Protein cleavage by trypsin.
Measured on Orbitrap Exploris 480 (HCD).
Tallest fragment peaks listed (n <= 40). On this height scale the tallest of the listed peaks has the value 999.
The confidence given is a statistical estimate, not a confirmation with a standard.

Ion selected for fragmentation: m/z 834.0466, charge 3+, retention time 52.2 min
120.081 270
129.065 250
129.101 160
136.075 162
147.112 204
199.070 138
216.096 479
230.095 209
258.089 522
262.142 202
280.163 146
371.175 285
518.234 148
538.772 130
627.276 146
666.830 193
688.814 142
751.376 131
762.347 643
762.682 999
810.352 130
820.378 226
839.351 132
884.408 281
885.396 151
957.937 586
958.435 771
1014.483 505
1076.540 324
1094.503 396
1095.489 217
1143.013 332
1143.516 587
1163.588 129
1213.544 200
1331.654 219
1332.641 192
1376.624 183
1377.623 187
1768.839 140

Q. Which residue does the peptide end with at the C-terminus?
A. Lysine, written K.

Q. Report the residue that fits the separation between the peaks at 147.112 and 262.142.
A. For a gap of 115.030, the match is aspartate (D), with residue mass 115.027.

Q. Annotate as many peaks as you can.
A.
* 762.68 = y18^3+ isotope
* 958.44 = y15^2+ isotope
* 762.35 = y18^3+
* 1143.52 = y18^2+ isotope
* 957.94 = y15^2+
* 1014.48 = y16^2+
* 216.10 = b2
* 1094.50 = y17^2+
* 1143.01 = y18^2+
* 371.18 = PC[Carbamidomethyl]L internal
* 884.41 = y14^2+
* 120.08 = immonium F
* 147.11 = y1
* 262.14 = y2
* 1213.54 = y10
* 1377.62 = y11 isotope
* 1376.62 = y11
* 136.08 = immonium Y
* 129.10 = y1-H2O
* 627.28 = y5
* 688.81 = y11^2+
* 199.07 = b2-NH3
* 839.35 = y7

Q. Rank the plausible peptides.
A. TNPC[Carbamidomethyl]LFEYVYFARPDSFMDK
Match confidence: secure